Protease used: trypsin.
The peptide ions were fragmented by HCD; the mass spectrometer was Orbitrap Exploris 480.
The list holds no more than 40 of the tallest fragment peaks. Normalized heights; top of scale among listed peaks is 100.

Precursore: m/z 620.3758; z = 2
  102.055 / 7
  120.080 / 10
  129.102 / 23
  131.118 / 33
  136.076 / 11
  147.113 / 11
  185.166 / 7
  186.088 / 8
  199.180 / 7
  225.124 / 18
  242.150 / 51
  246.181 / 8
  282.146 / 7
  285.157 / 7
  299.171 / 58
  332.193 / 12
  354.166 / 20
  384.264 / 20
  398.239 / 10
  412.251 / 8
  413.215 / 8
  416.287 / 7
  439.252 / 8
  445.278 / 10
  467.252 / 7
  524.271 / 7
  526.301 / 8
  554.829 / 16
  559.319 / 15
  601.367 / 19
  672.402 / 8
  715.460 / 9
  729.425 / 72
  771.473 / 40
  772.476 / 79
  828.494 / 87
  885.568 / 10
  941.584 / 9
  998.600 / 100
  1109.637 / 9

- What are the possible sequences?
  LQGIVGLNLNAK - firm, 99%

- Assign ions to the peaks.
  {"147.113": "y1", "332.193": "y3", "445.278": "y4", "559.319": "y5", "672.402": "y6", "729.425": "y7", "828.494": "y8", "941.584": "y9", "998.600": "y10", "242.150": "b2", "299.171": "b3", "412.251": "b4", "129.102": "y1-H2O", "1109.637": "y11-NH3", "225.124": "b2-NH3", "282.146": "b3-NH3", "186.088": "internal QG", "285.157": "internal GLN", "398.239": "internal QGIV", "413.215": "internal NLNA"}

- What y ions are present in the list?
  y1, y3, y4, y5, y6, y7, y8, y9 and y10.